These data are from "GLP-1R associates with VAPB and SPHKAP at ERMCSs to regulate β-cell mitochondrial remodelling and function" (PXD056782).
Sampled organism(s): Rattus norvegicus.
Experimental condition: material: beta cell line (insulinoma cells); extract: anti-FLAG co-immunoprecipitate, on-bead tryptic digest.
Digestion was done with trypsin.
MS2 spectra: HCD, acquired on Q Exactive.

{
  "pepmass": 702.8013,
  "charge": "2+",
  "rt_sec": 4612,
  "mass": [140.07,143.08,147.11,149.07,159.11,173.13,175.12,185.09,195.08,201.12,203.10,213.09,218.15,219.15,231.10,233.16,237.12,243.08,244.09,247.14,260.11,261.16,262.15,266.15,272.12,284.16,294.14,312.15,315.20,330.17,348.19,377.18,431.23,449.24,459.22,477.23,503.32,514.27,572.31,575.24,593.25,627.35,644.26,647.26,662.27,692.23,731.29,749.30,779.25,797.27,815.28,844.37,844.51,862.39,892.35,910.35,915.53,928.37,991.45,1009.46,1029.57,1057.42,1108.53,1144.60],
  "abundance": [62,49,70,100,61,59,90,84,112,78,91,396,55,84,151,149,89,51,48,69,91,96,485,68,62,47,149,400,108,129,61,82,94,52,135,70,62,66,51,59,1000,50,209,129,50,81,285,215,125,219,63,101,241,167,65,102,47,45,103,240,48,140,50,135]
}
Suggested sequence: ETVFLSC(diox)SEDSR [fairly high]
Mods: dioxidation on C7 | Elemental formula: C56H89N15O25S | Calculated mass: 1403.5875 Da | Matched intensity: 53% | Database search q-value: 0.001 | Protein match: Methylosome protein WDR77 (Wdr77, Q4QR85) | Protein's organism: Rattus norvegicus | Measured neutral mass: 1403.588 Da
Peak labels: internal TV-CO (173.13), y1 (175.12), internal TV (201.12), a2 (203.10), b2-H2O (213.09), internal VF-CO (219.15), b2 (231.10), internal FL-CO (233.16), internal VF (247.14), internal FL (261.16), y2 (262.15), b3-H2O (312.15), b3 (330.17), internal TVF (348.19), y3 (377.18), a4 (449.24), b4-H2O (459.22), b4 (477.23), b5-H2O (572.31), y5-H2O (575.24), y5 (593.25), y7-H2O (797.27), y7 (815.28), y8-H2O (910.35), y8 (928.37), y9-H2O (1057.42)